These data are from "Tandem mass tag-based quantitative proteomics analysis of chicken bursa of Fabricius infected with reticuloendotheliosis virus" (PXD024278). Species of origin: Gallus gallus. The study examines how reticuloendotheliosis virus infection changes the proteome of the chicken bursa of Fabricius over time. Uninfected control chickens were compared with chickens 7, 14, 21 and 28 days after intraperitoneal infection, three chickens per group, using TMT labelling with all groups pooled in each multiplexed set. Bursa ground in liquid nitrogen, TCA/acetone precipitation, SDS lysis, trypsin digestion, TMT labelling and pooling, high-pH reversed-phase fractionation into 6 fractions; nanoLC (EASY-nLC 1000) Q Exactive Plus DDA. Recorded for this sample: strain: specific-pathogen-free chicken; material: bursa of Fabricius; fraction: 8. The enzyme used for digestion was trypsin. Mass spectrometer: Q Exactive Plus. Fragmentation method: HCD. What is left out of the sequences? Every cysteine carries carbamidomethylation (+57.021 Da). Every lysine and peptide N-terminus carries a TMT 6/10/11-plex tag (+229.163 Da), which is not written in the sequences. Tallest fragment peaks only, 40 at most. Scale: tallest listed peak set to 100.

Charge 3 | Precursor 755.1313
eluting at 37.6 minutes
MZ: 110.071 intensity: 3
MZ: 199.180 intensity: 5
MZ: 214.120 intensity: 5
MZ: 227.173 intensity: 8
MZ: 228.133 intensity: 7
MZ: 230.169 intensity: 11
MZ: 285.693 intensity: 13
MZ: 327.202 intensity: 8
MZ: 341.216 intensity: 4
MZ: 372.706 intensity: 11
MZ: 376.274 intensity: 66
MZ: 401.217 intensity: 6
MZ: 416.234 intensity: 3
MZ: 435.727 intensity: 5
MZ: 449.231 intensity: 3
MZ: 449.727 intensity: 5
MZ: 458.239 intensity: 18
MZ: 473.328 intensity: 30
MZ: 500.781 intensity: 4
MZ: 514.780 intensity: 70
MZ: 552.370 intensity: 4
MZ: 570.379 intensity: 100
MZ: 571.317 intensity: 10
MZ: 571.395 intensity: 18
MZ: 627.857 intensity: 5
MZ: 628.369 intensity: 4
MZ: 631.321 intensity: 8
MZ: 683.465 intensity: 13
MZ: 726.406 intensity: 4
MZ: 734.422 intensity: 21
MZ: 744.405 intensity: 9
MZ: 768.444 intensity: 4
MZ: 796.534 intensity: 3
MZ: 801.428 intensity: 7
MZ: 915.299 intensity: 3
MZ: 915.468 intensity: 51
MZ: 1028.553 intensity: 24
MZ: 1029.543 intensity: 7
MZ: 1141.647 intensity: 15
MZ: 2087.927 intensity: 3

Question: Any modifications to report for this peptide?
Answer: No modifications to list.

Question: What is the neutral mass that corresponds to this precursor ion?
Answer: A neutral mass of 2262.372 Da follows from (m/z − 1.00728) × 3.

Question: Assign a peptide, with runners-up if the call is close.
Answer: ADTNLGNILLNVLIPPK [0.99]

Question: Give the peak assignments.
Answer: 376.274 = y1 +K, 473.328 = y2 +P, 570.379 = y3 +P, 285.693 = y3^2, 683.465 = y4 +I, 416.234 = b2 +AD, 631.321 = b4 +TN, 744.405 = b5 +L, 801.428 = b6 +G, 915.468 = b7 +N, 1028.553 = b8 +I, 1141.647 = b9 +L, 552.370 = y3-H2O, 199.180 = int. IL-CO, 214.120 = int. NV, 227.173 = int. IL, 228.133 = int. NL, 327.202 = int. LNV, 341.216 = int. NIL, 230.169 = cleaved tag

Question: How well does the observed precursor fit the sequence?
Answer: With a calculated m/z of 755.1312, the error comes to +0.2 ppm.